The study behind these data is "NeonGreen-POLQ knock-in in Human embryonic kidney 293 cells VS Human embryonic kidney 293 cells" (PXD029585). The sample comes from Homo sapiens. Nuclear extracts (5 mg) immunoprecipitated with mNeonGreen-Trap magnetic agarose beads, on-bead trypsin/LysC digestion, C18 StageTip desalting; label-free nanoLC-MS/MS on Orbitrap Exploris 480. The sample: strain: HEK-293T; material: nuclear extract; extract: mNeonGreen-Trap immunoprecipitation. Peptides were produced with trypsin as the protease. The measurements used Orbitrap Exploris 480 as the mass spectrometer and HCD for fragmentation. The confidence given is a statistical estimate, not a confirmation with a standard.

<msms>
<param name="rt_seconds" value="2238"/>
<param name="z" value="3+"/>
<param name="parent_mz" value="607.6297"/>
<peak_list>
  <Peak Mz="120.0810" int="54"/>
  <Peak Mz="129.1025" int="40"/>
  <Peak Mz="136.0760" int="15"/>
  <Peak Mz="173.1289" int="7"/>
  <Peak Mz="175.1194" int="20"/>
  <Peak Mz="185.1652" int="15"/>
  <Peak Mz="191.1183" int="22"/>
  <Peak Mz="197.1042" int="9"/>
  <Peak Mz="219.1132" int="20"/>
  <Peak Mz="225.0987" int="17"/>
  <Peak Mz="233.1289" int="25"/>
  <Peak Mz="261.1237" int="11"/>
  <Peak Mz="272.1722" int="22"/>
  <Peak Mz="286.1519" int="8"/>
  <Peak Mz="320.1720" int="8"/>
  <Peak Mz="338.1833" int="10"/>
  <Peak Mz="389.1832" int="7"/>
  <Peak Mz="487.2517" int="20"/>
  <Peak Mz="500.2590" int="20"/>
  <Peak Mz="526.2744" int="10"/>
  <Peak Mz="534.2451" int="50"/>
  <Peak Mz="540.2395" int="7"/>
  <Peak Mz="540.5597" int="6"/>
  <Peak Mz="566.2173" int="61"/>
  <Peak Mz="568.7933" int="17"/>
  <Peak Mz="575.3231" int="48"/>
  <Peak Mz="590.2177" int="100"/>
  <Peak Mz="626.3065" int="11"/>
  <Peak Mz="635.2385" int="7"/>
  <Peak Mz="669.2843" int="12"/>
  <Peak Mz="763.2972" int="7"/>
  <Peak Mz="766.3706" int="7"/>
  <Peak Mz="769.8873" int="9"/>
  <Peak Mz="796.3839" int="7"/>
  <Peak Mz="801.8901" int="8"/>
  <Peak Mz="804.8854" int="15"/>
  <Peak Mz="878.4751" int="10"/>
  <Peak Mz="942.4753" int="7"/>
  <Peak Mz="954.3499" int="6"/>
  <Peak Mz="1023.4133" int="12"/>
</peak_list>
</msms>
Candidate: FAASGGFLHHM[Oxidation]AGLSSSK
Est. probability: 0.60
Competing matches: other, probability 0.40
Measured neutral mass: 1819.867 Da
Fragment matches:
mz,ion
120.0810,imm F
129.1025,y1-H2O
191.1183,a2
219.1132,b2
766.3706,y15++
769.8873,y16-CH4SO++
796.3839,y8
801.8901,y16++